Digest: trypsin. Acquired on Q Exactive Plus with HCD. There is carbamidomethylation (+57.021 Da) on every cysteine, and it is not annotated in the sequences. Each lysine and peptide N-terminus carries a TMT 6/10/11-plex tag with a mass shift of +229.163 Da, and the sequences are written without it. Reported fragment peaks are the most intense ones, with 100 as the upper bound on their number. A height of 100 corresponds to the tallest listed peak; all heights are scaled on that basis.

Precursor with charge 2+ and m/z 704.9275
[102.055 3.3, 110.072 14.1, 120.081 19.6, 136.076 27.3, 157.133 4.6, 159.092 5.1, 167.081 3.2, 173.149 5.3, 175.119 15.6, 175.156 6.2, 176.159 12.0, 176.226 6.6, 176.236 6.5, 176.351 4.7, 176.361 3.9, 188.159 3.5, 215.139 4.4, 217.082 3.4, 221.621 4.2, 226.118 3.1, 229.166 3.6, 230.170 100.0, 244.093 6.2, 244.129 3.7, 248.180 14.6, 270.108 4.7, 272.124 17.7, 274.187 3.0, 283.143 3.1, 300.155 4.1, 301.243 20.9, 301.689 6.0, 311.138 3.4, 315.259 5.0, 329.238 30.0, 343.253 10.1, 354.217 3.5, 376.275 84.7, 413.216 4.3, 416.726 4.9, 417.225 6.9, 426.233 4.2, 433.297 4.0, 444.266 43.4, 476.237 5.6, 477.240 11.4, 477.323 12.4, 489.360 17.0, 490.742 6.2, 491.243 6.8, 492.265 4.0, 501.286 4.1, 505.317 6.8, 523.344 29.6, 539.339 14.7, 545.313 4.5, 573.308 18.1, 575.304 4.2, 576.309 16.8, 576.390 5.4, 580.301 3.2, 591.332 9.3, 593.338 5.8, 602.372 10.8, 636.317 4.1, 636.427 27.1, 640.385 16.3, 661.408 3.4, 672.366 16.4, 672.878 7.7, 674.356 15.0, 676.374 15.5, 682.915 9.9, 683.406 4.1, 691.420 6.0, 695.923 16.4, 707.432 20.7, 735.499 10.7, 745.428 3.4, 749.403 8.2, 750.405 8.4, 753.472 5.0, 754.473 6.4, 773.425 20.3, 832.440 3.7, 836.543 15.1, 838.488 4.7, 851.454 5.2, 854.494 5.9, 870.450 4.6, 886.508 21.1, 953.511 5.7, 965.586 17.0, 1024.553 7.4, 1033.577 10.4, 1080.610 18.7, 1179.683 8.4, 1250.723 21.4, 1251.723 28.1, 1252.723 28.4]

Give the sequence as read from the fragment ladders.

The neutral mass of the precursor (m/z 704.9275, 2+) is 1407.840 Da.

y-ion ladder, read starting at the C-terminus, from H2O plus a proton (19.018):
y1 376.275: +357.257 = K(+229.16)
y2 523.344: +147.069 = F
y3 636.427: +113.083 = L/I
y4 735.499: +99.072 = V
y5 836.543: +101.044 = T
y6 965.586: +129.043 = E
y7 1080.610: +115.024 = D
Last y ion to whole peptide (MH+): 328.24 = V with the terminal +229.16

The b-ion series, read from the N-terminus, with a start of 1.007 (one proton):
b1 329.238: +328.231 = V with the terminal +229.16
b2 444.266: +115.028 = D
b3 573.308: +129.042 = E
b4 674.356: +101.048 = T
b5 773.425: +99.069 = V
b6 886.508: +113.083 = L/I
b7 1033.577: +147.069 = F
Remaining mass between the last b ion and MH+ - H2O: 357.26 = K(+229.16)

The spectrum matches VDETVLFK, whose calculated mass is 1407.838 Da. The mass differences alone cannot distinguish L from I.

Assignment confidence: near certain, 99%
Peak identities: {"102.055": "immonium E", "120.081": "immonium F", "230.170": "tag ion", "301.243": "a1", "329.238": "b1", "376.275": "y1", "444.266": "b2", "523.344": "y2", "545.313": "a3", "573.308": "b3", "636.427": "y3", "674.356": "b4", "695.923": "p-H2O 2+", "735.499": "y4", "745.428": "a5", "773.425": "b5", "836.543": "y5", "886.508": "b6", "965.586": "y6", "1033.577": "b7", "1080.610": "y7"}